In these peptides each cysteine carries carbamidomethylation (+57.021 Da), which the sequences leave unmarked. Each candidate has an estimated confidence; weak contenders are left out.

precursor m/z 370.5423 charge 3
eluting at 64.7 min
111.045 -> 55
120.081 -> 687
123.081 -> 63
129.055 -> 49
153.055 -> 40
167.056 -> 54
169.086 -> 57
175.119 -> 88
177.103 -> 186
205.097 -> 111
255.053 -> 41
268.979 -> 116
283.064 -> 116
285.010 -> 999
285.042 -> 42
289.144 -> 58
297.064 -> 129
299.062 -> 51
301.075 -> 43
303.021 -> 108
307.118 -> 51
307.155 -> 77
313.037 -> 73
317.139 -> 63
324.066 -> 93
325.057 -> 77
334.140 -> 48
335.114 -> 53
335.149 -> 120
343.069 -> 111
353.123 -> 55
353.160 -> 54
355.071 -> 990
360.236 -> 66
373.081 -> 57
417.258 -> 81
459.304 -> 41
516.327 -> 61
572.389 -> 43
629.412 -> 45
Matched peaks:
y1 +R: 175.12
y2 +K[GG]: 417.26
y3 +V: 516.33
y4 +L: 629.41
b2 +FG: 205.10
a2: 177.10
int GFE: 334.14
imm(F): 120.08
Candidate sequences:
#1 FGFELVK[GG]R: 0.99
PTMs: a diglycine remnant of ubiquitin on K7
Formula: C52H80N14O13
Calculated monoisotopic mass: 1108.6029 Da
Precursor mass error: +1.9 ppm
Matched intensity: 24%
Bonds covered: 5 of 7
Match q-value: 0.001
Protein's organism: Homo sapiens

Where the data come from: Organism of origin: Homo sapiens. Experimental condition: strain: U2OS; material: cells; treatment: MG132 (proteasome inhibitor); dose: 10 µM; time: 4 h; medium: DMEM with 10% fetal bovine serum; extract: diGly (K-ε-GG) antibody enrichment; fraction: pool P1. The sample was digested using trypsin. How were the spectra acquired? On Q Exactive, using HCD.